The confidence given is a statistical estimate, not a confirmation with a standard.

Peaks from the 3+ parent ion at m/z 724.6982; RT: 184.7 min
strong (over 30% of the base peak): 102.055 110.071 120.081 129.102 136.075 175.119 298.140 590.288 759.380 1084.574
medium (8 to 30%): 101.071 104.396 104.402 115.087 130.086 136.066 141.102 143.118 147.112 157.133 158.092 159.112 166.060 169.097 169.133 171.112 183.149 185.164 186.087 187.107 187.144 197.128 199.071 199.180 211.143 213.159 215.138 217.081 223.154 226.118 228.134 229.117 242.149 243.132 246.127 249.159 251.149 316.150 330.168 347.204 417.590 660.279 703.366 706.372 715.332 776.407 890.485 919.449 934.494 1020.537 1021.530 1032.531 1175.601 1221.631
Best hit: SKNNGVDPQSLIDTLGADTAR - 90%
Formula: C89H150N28O35
Monoisotopic mass: 2171.0818 Da
Matched intensity: 13%
Bonds covered: 7 of 20
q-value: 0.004
Source protein: Leucine--tRNA ligase (leuS, Q7WH33)
Residues: 643-663
Protein's organism: Bordetella bronchiseptica
Residues the ladder does not order: S1-D7, P8-L11, D13-T14, G16-D18, T19-A20
Assignments: y6 = 590.288, y1 = 175.119, imm(Q) = 101.071, y9 = 919.449, y3 = 347.204, b7 = 715.332, y1-NH3 = 158.092, y10 = 1032.531, y7 = 703.366

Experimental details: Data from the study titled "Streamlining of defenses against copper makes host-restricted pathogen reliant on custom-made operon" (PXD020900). The sample derives from Bordetella bronchiseptica. Recorded for this sample: material: cells; medium: Stainer-Scholte medium. enzyme=trypsin. Spectrometer: Q Exactive.